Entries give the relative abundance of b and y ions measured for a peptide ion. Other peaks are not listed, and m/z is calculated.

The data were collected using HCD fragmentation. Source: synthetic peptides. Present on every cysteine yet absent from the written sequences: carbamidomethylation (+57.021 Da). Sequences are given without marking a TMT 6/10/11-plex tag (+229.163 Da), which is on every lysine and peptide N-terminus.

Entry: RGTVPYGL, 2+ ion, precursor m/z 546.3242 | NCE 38
132.102 220 y(1)
189.123 280 y(2)
322.208 280 b(4)++
352.187 120 y(3)
370.734 999 b(5)++
386.271 100 b(1)
449.239 310 y(4)
452.266 410 b(6)++
480.777 320 b(7)++
544.340 160 b(3)
548.308 30 y(5)
643.409 509 b(4)
740.462 60 b(5)
903.525 80 b(6)
960.546 80 b(7)

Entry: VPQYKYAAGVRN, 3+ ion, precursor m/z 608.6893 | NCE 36
133.061 20 y(1)
289.162 20 y(2)
329.239 729 b(1)
445.252 20 y(4)
516.289 30 y(5)
537.839 150 b(5)++
554.327 70 y(8)++
587.326 90 y(6)
619.371 80 b(6)++
635.859 50 y(9)++
654.889 110 b(7)++
690.408 90 b(8)++
699.888 20 y(10)++
718.919 190 b(9)++
748.415 999 y(11)++
750.389 70 y(7)
768.453 70 b(10)++

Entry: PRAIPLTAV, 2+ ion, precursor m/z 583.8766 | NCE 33
118.086 90 y(1)
189.123 250 y(2)
290.171 90 y(3)
334.226 70 b(4)++
382.753 200 b(5)++
439.295 360 b(6)++
483.324 10 b(2)
489.819 999 b(7)++
500.308 120 y(5)
525.337 819 b(8)++
554.361 20 b(3)
667.445 210 b(4)
877.582 220 b(6)
978.630 150 b(7)
1049.667 50 b(8)

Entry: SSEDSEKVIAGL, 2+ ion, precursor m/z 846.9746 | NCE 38
132.102 10 y(1)
189.123 20 y(2)
260.160 20 y(3)
317.202 140 b(1)
404.234 60 b(2)
533.277 100 b(3)
611.322 749 b(7)++
648.304 470 b(4)
660.856 999 b(8)++
717.398 749 b(9)++
735.336 50 b(5)
752.917 390 b(10)++
781.427 170 b(11)++
829.571 80 y(6)
864.378 150 b(6)
958.613 10 y(7)
1045.646 110 y(8)
1160.672 30 y(9)
1221.636 20 b(7)
1289.715 10 y(10)
1320.705 20 b(8)
1376.747 30 y(11)

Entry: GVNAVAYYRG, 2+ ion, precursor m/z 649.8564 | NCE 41
232.140 90 y(2)
287.192 280 b(1)
386.260 150 b(2)
395.204 100 y(3)
500.303 460 b(3)
558.267 80 y(4)
571.340 999 b(4)
629.304 120 y(5)
670.409 609 b(5)
728.373 80 y(6)
741.446 609 b(6)
799.410 90 y(7)
904.509 100 b(7)
913.453 120 y(8)
1012.521 60 y(9)
1067.572 20 b(8)

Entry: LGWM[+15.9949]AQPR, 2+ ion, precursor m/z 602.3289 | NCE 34
175.119 294 y(1)
272.172 617 y(2)
343.254 999 b(1)
400.230 118 y(3)
400.276 353 b(2)
471.267 250 y(4)
586.355 426 b(3)
733.390 264 b(4)
804.428 176 b(5)
861.404 309 y(7)
932.486 441 b(6)

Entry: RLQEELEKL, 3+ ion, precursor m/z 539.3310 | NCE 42
132.102 100 y(1)
193.639 290 b(1)++
250.181 40 b(2)++
314.211 190 b(3)++
378.732 400 b(4)++
386.271 200 b(1)
443.253 999 b(5)++
489.360 999 y(2)
499.355 290 b(2)
499.795 270 b(6)++
564.317 539 b(7)++
618.402 939 y(3)
627.414 90 b(3)
756.457 160 b(4)
860.529 210 y(5)
885.499 320 b(5)
989.572 100 y(6)
998.583 90 b(6)
1127.626 250 b(7)

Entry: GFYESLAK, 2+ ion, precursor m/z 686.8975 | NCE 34
287.192 589 b(1)
376.276 999 y(1)
434.260 679 b(2)
447.313 759 y(2)
560.397 290 y(3)
597.323 360 b(3)
647.429 639 y(4)
726.366 589 b(4)
776.472 290 y(5)
813.398 370 b(5)
926.482 310 b(6)
939.535 280 y(6)
997.519 270 b(7)
1086.603 110 y(7)

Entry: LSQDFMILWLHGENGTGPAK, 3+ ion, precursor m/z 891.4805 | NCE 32
343.254 220 b(1)
376.276 440 y(1)
544.366 340 y(3)
598.815 999 y(10)++
601.387 539 y(4)
655.357 190 y(11)++
673.372 250 b(4)
702.435 170 y(5)
748.396 190 y(12)++
759.456 350 y(6)
804.938 150 y(13)++
807.439 180 b(11)++
820.440 260 b(5)
835.950 210 b(12)++
873.499 390 y(7)
951.481 480 b(6)
1002.542 240 y(8)
1059.563 779 y(9)
1064.565 559 b(7)
1177.649 669 b(8)
1196.622 470 y(10)
1363.728 130 b(9)
1476.812 150 b(10)

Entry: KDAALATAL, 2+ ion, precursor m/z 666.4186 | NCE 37
132.102 50 y(1)
203.139 110 y(2)
304.187 30 y(3)
422.768 679 b(4)++
479.310 949 b(5)++
514.829 999 b(6)++
565.353 529 b(7)++
587.428 20 b(1)
600.871 150 b(8)++
702.455 50 b(2)
773.492 40 b(3)
844.529 100 b(4)
957.613 80 b(5)
1028.651 60 b(6)
1129.698 10 b(7)

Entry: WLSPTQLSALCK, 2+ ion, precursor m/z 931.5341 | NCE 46
376.276 210 y(1)
416.250 999 b(1)
529.334 420 b(2)
536.306 280 y(2)
616.366 320 b(3)
649.390 120 y(3)
720.428 90 y(4)
807.460 110 y(5)
814.466 50 b(5)
920.544 40 y(6)
942.525 60 b(6)
1048.602 20 y(7)
1055.609 20 b(7)
1142.641 30 b(8)
1246.703 20 y(9)

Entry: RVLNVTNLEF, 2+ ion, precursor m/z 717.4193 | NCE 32
166.086 70 y(1)
295.129 20 y(2)
386.271 30 b(1)
406.271 50 b(5)++
408.213 10 y(3)
456.795 130 b(6)++
485.340 10 b(2)
513.817 999 b(7)++
570.359 490 b(8)++
598.424 30 b(3)
634.880 909 b(9)++
712.467 60 b(4)
811.535 70 b(5)
912.583 100 b(6)
1026.626 410 b(7)
1139.710 110 b(8)
1268.752 60 b(9)